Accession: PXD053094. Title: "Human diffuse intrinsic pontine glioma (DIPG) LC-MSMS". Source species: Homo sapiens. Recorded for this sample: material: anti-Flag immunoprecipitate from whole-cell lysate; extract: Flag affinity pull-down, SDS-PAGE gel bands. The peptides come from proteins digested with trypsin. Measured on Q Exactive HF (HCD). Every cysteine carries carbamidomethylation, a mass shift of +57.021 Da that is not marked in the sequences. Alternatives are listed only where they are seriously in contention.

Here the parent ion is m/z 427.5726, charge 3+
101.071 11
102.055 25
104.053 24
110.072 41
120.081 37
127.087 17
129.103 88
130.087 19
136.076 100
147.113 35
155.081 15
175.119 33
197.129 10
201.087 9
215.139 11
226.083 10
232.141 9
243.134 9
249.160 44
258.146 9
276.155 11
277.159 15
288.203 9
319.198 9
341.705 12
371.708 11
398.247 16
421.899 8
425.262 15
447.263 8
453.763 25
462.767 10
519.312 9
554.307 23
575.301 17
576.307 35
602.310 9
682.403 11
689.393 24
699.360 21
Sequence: ENLELKEHIR (confidence 99%)
Monoisotopic mass: 1279.6884 Da | Mass error: +5.9 ppm | Share of listed intensity explained: 29% | Bonds covered: 8 of 9 | Protein's organism: Homo sapiens
Ions assigned: 110.072 imm(H), 175.119 y1, 453.763 y7-H2O²⁺, 102.055 a1, 554.307 y4, 398.247 y6²⁺, 425.262 y3, 341.705 y5²⁺, 682.403 y5, 462.767 y7²⁺, 226.083 b2-H2O, 288.203 y2, 519.312 y8²⁺, 421.899 parent-NH3³⁺